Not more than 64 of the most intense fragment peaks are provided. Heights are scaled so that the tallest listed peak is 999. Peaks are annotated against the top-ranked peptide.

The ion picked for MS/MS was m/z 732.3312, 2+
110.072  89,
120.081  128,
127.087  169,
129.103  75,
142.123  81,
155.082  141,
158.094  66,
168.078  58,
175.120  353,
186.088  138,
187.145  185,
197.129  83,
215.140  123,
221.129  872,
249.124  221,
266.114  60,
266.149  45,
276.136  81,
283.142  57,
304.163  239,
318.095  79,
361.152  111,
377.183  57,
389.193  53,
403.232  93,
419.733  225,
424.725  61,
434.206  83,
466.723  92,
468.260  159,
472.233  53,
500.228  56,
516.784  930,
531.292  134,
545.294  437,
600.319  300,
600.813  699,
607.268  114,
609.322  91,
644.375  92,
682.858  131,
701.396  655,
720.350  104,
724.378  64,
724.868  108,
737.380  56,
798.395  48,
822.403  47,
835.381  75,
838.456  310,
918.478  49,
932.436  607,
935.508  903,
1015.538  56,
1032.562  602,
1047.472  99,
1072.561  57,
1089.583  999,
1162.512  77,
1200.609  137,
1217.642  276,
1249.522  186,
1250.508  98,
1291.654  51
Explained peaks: y8 at 932.436, y1 at 175.120, y2 at 304.163, y11 at 1249.522, a2 at 187.145, b2 at 215.140, y5 at 607.268, y6 at 720.350, y9 at 1047.472, y8 2+ at 466.723, b2-H2O at 197.129, y7 at 835.381, y1-NH3 at 158.094
Putative peptide: LTSDDPDLTSDER, 0.50; or ITSDDPDLTSDER, 0.50
These differ only by I and L, which have the same mass.
Precursor neutral mass: 1462.648 Da

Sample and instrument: Cleaved with trypsin. Spectra were acquired by HCD fragmentation.